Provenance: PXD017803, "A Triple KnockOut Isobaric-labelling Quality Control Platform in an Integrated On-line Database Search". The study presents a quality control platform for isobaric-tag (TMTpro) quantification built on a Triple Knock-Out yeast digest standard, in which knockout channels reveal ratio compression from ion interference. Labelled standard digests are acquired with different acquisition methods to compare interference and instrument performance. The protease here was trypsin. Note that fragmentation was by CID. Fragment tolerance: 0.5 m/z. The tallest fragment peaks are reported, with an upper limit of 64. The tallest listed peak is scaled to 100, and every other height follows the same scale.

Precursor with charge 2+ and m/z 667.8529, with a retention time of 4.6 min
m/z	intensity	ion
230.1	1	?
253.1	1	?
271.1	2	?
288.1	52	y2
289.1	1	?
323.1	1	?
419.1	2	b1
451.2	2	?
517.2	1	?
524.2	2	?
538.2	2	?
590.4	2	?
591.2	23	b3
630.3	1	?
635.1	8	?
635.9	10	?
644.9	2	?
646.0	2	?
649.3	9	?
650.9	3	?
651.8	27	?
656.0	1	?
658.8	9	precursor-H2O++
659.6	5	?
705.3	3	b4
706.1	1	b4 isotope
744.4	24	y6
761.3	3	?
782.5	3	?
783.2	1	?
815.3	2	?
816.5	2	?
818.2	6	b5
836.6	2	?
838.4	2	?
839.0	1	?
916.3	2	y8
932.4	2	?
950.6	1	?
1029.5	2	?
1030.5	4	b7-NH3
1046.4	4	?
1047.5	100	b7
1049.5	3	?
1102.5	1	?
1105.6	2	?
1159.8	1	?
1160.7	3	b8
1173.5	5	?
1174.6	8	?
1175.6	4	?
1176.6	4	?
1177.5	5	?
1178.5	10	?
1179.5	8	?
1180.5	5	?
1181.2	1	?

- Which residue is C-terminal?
  Arginine, written R.

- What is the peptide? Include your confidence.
  (itraq8)-NGDNINDIR
Assignment confidence: firm, 99%
Next best: none